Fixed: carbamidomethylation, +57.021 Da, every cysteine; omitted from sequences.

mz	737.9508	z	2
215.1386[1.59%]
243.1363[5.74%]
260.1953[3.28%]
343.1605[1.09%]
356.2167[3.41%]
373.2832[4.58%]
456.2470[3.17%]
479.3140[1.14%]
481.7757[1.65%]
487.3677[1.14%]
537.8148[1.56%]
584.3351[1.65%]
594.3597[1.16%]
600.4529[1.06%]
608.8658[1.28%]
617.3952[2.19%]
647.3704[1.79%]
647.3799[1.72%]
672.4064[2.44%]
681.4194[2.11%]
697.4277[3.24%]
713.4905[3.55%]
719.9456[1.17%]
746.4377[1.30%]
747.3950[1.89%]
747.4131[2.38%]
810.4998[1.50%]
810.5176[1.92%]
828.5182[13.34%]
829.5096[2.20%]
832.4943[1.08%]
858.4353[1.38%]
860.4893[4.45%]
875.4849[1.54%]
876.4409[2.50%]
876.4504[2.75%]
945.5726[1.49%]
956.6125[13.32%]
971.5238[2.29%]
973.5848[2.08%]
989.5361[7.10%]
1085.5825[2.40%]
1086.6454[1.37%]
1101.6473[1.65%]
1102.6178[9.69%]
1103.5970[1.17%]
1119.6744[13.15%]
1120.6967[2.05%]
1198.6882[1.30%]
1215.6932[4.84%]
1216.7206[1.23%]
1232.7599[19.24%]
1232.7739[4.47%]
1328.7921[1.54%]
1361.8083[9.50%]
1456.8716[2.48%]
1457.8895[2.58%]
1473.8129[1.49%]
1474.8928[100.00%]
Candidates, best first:
1. LELYKDNLLLLK	0.99
Chemical formula: C70H119N15O19 | Calculated monoisotopic mass: 1473.8807 Da | Matched intensity: 79% | Backbone bonds with an ion: 11 of 11 | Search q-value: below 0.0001 | Measured neutral mass: 1473.887 Da
Peak assignments: a2 215.1386, b2 243.1363, y2 260.1953, internal-DNL 343.1605, b3 356.2167, y3 373.2832, internal-DNLL 456.2470, b5 647.3799, y11-H2O 2+ 672.4064, y6 713.4905, y7-H2O 810.4998, y7 828.5182, b7-H2O 858.4353, b7 876.4504, y8 956.6125, b8-H2O 971.5238, b8 989.5361, b9-NH3 1085.5825, y9-H2O 1101.6473, b9 1102.6178, y9 1119.6744, b10-NH3 1198.6882, b10 1215.6932, y10 1232.7599, b11 1328.7921, y11 1361.8083, precursor 1474.8928

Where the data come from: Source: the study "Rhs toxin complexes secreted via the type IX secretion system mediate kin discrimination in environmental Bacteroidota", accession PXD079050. The sample originates from Chryseobacterium nematophagum. Sample details: material: culture supernatant (secreted proteins); genotype: wild type; time: overnight culture; extract: TCA precipitation. The peptides result from digestion with trypsin. Run on timsTOF HT.